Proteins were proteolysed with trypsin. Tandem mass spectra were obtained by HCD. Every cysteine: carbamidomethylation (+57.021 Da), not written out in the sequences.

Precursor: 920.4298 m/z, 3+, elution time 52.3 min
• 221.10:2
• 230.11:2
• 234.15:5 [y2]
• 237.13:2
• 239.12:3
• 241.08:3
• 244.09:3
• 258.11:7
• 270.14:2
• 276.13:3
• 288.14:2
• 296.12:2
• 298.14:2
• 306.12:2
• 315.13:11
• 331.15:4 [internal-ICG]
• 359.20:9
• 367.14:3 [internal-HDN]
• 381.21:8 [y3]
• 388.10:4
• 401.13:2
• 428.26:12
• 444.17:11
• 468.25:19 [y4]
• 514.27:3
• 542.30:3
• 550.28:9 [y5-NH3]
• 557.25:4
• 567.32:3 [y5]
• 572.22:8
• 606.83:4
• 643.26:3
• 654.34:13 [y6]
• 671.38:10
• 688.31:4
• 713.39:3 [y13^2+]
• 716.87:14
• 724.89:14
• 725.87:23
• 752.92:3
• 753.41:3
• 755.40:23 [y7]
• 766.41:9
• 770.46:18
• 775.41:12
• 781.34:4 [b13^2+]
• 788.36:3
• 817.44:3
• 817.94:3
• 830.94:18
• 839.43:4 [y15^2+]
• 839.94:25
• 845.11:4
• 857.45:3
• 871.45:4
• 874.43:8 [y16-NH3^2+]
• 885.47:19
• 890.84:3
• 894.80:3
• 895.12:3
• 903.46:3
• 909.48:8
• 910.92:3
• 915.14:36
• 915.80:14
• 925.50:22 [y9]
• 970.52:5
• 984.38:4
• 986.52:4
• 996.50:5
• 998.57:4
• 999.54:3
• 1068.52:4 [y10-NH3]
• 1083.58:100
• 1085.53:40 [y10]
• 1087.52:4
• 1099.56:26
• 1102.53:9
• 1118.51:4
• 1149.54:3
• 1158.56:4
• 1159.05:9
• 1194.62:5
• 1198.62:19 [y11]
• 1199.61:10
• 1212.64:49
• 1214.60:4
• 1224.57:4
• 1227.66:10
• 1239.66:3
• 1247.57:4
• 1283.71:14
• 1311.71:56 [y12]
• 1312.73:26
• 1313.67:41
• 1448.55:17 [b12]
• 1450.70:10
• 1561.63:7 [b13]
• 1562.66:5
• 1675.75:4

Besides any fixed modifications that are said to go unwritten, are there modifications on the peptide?
Yes, this peptide carries carbamylation on the N-terminus.

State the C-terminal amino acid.
Lysine, written K.

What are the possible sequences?
1. [+43.0058]-ADQELMTYSHDNIICGITSVSFSK (0.99)
Likely also present: LDLERETIELVHTEPTDVAQLPSR [z=3] - y3 359.20, y7 770.46, b8 970.52, y10 1083.58, b9 1099.56, y12 1313.67